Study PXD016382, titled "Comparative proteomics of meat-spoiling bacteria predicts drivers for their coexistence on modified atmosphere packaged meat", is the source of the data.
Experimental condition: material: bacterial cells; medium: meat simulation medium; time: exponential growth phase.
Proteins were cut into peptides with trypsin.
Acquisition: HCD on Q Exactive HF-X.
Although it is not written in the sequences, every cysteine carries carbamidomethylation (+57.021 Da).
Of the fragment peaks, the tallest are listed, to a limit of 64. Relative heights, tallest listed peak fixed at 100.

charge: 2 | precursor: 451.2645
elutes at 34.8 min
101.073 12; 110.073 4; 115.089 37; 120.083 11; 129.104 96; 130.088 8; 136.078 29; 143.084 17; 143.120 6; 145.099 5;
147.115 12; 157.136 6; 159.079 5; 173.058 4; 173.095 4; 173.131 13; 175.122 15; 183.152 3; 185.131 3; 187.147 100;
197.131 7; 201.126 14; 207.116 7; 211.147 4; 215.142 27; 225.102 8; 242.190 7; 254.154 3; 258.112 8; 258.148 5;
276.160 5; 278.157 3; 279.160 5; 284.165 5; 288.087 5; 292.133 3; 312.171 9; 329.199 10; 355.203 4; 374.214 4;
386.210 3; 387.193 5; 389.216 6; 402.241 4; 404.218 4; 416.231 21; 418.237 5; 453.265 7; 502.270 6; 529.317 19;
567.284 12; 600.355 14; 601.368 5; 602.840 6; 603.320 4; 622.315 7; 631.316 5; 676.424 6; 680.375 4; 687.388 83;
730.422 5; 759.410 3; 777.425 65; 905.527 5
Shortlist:
1. TLSALSPGR - firm, 99%
Modifications: none | Chemical formula: C38H68N12O13 | Calculated mass: 900.5029 Da | Precursor error: +12.8 ppm | Explained intensity: 37% | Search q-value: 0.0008
Marked peaks:
101.073 12 ?; 110.073 4 ?; 115.089 37 ?; 120.083 11 ?; 129.104 96 ?; 130.088 8 ?; 136.078 29 ?; 143.084 17 ?; 143.120 6 ?; 145.099 5 ?;
147.115 12 ?; 157.136 6 ?; 159.079 5 ?; 173.058 4 ?; 173.095 4 ?; 173.131 13 ?; 175.122 15 y1; 183.152 3 ?; 185.131 3 ?; 187.147 100 a2;
197.131 7 b2-H2O; 201.126 14 ?; 207.116 7 ?; 211.147 4 ?; 215.142 27 b2; 225.102 8 ?; 242.190 7 ?; 254.154 3 ?; 258.112 8 ?; 258.148 5 ?;
276.160 5 ?; 278.157 3 ?; 279.160 5 ?; 284.165 5 b3-H2O; 288.087 5 ?; 292.133 3 ?; 312.171 9 y3-NH3; 329.199 10 y3; 355.203 4 b4-H2O; 374.214 4 ?;
386.210 3 ?; 387.193 5 ?; 389.216 6 ?; 402.241 4 ?; 404.218 4 ?; 416.231 21 y4; 418.237 5 ?; 453.265 7 ?; 502.270 6 ?; 529.317 19 y5;
567.284 12 ?; 600.355 14 y6; 601.368 5 ?; 602.840 6 ?; 603.320 4 ?; 622.315 7 ?; 631.316 5 ?; 676.424 6 ?; 680.375 4 ?; 687.388 83 y7;
730.422 5 ?; 759.410 3 ?; 777.425 65 ?; 905.527 5 ?